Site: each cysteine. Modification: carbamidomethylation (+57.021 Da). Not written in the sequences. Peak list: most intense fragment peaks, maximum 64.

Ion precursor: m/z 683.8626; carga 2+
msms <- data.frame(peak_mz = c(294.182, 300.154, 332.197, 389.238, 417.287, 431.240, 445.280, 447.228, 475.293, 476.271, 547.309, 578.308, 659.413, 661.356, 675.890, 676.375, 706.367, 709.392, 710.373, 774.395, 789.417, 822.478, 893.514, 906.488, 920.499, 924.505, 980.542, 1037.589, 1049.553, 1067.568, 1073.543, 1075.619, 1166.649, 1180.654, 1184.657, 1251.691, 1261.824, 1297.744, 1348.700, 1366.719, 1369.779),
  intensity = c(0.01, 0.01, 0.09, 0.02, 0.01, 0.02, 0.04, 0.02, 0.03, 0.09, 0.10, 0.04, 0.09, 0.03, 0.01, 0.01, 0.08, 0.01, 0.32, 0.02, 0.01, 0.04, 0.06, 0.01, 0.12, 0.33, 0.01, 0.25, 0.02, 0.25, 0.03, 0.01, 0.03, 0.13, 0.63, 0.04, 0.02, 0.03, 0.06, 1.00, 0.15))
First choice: DAIFK(hib)QFHFK
Confidence in the match: highly likely
Chemical formula: C67H95N15O16; Theoretical neutral mass: 1365.7081 Da; Precursor error: +1.8 ppm; Intensity explained: 42%; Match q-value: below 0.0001; Order taken from the database: F9-K10
Fragment annotation:
ion	m/z
y2	294.182
b3	300.154
y3	431.240
b4	447.228
y4	578.308
b5	661.356
y5	706.367
b6	789.417
y6	920.499
y7	1067.568
b8	1073.543
y8	1180.654
y9	1251.691
p	1366.719

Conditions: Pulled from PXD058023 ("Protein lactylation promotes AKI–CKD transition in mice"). The biological material was derived from Mus musculus. Experimental condition: material: kidney. Proteolytic enzyme: trypsin. Instrument of acquisition: timsTOF Pro. Fragment m/z values are singly charged equivalents where a charge could be assigned, and as recorded otherwise.